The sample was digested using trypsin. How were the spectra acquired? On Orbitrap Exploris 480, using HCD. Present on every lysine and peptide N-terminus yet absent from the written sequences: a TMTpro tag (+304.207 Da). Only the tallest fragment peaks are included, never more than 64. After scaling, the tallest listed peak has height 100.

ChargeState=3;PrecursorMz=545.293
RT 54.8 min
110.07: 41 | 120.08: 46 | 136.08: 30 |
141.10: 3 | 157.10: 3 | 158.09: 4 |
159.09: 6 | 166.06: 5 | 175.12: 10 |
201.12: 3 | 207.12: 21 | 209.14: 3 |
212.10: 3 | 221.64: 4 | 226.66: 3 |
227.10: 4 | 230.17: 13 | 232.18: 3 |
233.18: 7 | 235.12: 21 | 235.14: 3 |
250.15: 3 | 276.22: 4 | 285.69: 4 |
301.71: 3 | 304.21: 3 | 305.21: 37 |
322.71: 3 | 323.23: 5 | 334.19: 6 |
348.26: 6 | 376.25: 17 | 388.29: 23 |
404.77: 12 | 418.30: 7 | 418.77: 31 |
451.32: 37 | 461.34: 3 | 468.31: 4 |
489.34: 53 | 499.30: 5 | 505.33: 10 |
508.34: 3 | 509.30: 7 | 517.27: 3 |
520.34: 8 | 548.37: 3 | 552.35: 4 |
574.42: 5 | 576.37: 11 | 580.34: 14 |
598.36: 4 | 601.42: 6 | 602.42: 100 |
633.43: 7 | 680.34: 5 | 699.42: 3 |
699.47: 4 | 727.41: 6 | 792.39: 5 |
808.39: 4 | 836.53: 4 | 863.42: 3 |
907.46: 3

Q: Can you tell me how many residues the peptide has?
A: 11 residues in total.

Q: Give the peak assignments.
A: 175.12 is y1 +R, 517.27 is y4 +VNE, 680.34 is y5 +Y, 808.39 is y6 +Q, 907.46 is y7 +V, 509.30 is b2 +GF, 580.34 is b3 +A, 727.41 is b4 +F, 158.09 is y1-NH3, 552.35 is a3, 699.42 is a4, 120.08 is Imm-F, 136.08 is Imm-Y, 305.21 is tag ion

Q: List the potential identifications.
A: GFAFVQYVNER
Estimated probability: 0.99
Also possible: none